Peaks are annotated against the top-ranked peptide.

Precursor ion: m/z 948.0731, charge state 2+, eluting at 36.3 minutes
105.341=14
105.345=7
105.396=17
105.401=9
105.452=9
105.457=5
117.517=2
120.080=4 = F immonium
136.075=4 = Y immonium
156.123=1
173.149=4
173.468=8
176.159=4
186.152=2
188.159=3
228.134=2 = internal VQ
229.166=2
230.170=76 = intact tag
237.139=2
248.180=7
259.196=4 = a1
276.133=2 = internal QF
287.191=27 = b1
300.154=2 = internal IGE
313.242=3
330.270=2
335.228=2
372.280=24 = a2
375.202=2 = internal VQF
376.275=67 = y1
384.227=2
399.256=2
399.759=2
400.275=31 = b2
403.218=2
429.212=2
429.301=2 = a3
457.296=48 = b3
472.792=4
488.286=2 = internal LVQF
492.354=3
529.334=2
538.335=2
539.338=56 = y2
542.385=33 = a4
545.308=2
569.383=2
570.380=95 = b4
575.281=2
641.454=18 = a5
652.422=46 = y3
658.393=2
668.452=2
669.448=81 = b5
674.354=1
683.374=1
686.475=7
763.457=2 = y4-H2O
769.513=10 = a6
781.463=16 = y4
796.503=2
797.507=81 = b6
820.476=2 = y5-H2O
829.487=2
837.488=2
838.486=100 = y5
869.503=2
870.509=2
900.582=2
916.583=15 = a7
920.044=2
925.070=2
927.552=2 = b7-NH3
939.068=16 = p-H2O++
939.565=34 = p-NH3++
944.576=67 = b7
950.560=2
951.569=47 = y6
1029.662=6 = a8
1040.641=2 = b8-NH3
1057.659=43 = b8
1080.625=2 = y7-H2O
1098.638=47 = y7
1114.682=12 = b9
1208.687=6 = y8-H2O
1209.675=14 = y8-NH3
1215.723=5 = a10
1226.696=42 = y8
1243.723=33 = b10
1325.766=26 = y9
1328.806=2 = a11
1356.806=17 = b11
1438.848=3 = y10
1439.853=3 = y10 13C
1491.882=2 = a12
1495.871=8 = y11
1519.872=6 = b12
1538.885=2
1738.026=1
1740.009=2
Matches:
1) [TMT6plex]-GLGLVQFIGELYK[TMT6plex] [99%]
Modifications: a TMT 6/10/11-plex tag on the N-terminus and a TMT 6/10/11-plex tag on K13; Molecular formula: C85[13C]8H149N17[15N]2O22; Monoisotopic mass: 1894.1334 Da; Explained intensity: 89%; Cleavages seen: 12 of 12; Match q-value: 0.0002; Protein's organism: Chaetomium thermophilum; Observed mass: 1894.132 Da; Order not fixed by the main ion series: none

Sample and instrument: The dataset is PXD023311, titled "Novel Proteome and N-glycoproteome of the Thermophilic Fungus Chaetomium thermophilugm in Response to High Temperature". Sample origin: Thermochaetoides thermophila. Sample details: strain: CGMCC 3.17990; material: mycelium; medium: CCM medium; time: 3 days growth; temperature: 30, 50 and 55 °C mixed in one TMT set; fraction: 9. Enzyme: trypsin. Fragmentation by HCD; spectra measured on Q Exactive Plus.